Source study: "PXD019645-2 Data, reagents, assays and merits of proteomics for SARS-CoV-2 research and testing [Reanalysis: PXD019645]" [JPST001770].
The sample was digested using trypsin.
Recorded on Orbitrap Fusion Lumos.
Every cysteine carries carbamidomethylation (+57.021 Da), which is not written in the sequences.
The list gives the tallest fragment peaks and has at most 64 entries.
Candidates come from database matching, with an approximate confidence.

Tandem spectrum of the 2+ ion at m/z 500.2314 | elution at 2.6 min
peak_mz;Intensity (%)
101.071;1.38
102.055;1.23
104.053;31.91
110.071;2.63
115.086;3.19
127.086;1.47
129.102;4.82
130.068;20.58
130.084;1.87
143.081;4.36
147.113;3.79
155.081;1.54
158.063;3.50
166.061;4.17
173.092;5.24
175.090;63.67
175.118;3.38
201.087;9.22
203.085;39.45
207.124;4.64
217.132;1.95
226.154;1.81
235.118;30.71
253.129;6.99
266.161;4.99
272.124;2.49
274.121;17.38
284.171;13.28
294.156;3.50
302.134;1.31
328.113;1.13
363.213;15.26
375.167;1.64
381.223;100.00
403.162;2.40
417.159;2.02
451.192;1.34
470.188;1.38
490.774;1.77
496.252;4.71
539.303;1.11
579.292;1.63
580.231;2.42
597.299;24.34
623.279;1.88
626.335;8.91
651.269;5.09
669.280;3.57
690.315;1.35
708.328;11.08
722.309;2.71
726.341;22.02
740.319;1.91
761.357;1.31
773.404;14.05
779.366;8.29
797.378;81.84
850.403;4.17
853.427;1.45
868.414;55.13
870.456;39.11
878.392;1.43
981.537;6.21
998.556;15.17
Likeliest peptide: MAAETDPHK, 99%
Formula: C41H66N12O15S | Theoretical neutral mass: 998.4491 Da | Share of listed intensity explained: 78% | Backbone bonds with an ion: 8 of 8 | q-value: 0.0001 | Observed mass: 998.448 Da
Peak identities:
  147.113 y1
  284.171 y2
  381.223 y3
  496.252 y4
  597.299 y5
  726.341 y6
  797.378 y7
  868.414 y8
  203.085 b2
  274.121 b3
  403.162 b4
  129.102 y1-H2O
  130.084 y1-NH3
  266.161 y2-H2O
  363.213 y3-H2O
  579.292 y5-H2O
  708.328 y6-H2O
  779.366 y7-H2O
  850.403 y8-H2O
  175.090 a2
  375.167 a4
  115.086 int AA-CO
  143.081 int AA
  173.092 int AE-CO
  201.087 int AE
  207.124 int PH-CO
  235.118 int PH
  272.124 int AAE
  302.134 int AET
  417.159 int AETD
  451.192 int TDPH
  102.055 imm. E
  104.053 imm. M
  110.071 imm. H